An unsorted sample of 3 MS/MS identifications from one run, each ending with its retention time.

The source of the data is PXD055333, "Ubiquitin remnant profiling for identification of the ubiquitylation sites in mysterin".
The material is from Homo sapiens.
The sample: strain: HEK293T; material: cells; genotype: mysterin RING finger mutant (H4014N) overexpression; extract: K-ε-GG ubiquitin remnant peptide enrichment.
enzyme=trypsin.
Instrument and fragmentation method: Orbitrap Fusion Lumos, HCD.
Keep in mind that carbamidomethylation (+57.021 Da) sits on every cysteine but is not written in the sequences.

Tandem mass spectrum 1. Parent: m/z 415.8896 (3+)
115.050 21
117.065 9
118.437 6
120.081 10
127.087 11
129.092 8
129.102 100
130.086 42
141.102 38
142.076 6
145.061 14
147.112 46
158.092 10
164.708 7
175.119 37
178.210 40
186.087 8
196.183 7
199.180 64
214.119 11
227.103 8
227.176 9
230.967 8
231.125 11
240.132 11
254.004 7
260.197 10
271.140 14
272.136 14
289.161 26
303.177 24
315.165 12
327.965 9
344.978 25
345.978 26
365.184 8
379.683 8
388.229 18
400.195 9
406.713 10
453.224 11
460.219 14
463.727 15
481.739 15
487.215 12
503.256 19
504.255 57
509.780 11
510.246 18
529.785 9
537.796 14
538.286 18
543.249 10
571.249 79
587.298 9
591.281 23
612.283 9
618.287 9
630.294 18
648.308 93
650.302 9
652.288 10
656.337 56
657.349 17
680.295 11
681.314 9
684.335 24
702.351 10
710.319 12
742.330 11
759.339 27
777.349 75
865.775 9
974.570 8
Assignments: 158.092 -> y1-NH3; 175.119 -> y1; 199.180 -> a2; 227.176 -> b2; 303.177 -> y2; 400.195 -> y3-NH3; 406.713 -> b7-NH3 2+; 463.727 -> b8-NH3 2+; 504.255 -> y4; 510.246 -> y8 2+; 591.281 -> y5; 630.294 -> y6-H2O; 648.308 -> y6; 759.339 -> y7-H2O; 777.349 -> y7
Top candidate: LLK(gg)EGSSNQR, very strong, 99%
RT (min): 31.3

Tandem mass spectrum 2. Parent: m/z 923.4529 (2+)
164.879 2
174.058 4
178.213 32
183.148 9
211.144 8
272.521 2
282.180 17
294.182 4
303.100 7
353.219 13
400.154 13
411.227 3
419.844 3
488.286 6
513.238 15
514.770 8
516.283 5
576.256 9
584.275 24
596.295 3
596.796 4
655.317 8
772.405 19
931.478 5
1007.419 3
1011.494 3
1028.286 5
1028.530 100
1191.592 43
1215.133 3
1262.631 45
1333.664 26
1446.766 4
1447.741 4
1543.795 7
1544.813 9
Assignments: 174.058 -> b1; 183.148 -> int(PL-CO); 211.144 -> int(PL); 282.180 -> int(PLA); 303.100 -> b2; 353.219 -> int(PLAA); 400.154 -> b3; 411.227 -> int(EPLA); 513.238 -> b4; 514.770 -> y8 2+; 516.283 -> int(PLAAY); 576.256 -> y5; 584.275 -> b5; 596.295 -> y9 2+; 596.796 -> y9 2+ isotope; 655.317 -> b6; 772.405 -> y13 2+; 931.478 -> y7; 1011.494 -> y8-NH3; 1191.592 -> y9; 1262.631 -> y10; 1333.664 -> y11; 1446.766 -> y12; 1543.795 -> y13
Top candidate: (ac)-MEPLAAYPLK(gg)CSGPR, very strong, 99%
RT (min): 76.0

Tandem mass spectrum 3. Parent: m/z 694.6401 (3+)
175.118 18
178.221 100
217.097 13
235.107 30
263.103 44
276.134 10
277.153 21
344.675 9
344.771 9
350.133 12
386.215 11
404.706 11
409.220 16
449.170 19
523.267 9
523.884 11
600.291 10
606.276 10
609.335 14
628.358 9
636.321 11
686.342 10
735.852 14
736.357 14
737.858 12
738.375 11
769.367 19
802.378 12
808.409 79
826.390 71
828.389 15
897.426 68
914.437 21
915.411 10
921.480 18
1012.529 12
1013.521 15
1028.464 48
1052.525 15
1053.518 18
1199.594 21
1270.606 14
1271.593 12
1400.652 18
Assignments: 175.118 -> y1; 235.107 -> a2; 263.103 -> b2; 350.133 -> int(ADY); 409.220 -> y3; 449.170 -> b4; 609.335 -> y5; 735.852 -> y12 2+; 736.357 -> y12 2+ isotope; 769.367 -> y6; 826.390 -> y7; 897.426 -> y8; 1028.464 -> y9; 1270.606 -> y10
Top candidate: FDADYAEK(gg)MAGCSLSFR, very strong, 99%
RT (min): 76.9